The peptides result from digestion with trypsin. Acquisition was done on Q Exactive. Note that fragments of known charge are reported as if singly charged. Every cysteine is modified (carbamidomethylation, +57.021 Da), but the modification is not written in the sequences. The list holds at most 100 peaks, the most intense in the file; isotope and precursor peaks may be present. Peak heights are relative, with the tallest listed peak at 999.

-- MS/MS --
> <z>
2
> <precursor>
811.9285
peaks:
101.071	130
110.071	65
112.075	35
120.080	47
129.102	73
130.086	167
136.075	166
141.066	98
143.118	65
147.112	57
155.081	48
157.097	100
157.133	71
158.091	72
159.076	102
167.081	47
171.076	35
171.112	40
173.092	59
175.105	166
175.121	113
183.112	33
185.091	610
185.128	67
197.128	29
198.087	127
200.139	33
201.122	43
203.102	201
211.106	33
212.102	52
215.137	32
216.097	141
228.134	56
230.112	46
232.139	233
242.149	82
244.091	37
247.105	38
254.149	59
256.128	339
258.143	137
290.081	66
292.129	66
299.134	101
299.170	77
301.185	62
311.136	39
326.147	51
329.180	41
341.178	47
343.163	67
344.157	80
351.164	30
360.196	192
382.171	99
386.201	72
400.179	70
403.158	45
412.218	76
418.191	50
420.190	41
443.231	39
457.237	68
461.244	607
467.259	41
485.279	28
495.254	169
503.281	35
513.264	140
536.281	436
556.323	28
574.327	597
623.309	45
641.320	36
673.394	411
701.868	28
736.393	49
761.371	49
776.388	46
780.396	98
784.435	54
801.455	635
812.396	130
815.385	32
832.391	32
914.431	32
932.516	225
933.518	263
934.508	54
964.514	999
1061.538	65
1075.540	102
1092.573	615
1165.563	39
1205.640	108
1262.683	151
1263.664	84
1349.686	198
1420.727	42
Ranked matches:
1. TTASGLQYQVLTQGR | 0.99
Formula: C69H115N21O24
Calculated monoisotopic mass: 1621.8424 Da
Precursor mass error: +0.0 ppm
Precursor neutral mass: 1621.842 Da
Fragment matches: {"101.071": "Q immonium", "136.075": "Y immonium", "141.066": "int. AS-H2O", "143.118": "int. GL-CO", "155.081": "int. TA-H2O", "158.091": "y1-NH3", "159.076": "int. AS", "171.112": "int. GL", "173.092": "int. TA", "175.105": "a2", "175.121": "y1", "185.091": "b2-H2O", "197.128": "int. LT-H2O", "198.087": "int. ASG-H2O", "200.139": "int. QV-CO", "203.102": "b2", "212.102": "int. TQ-H2O", "215.137": "int. LT", "216.097": "int. ASG", "228.134": "int. QV", "230.112": "int. TQ", "232.139": "y2", "242.149": "int. LQ", "256.128": "b3-H2O", "258.143": "int. SGL", "292.129": "int. QY", "299.170": "int. GLQ", "329.180": "int. ASGL", "343.163": "b4-H2O", "360.196": "y3", "386.201": "int. SGLQ", "400.179": "b5-H2O", "418.191": "b5", "443.231": "y4-H2O", "461.244": "y4", "513.264": "b6-H2O", "556.323": "y5-H2O", "574.327": "y5", "641.320": "b7-H2O", "673.394": "y6", "701.868": "y13-H2O²⁺", "784.435": "y7-NH3", "801.455": "y7", "964.514": "y8", "1075.540": "y9-NH3", "1092.573": "y9", "1262.683": "y11", "1263.664": "b12"}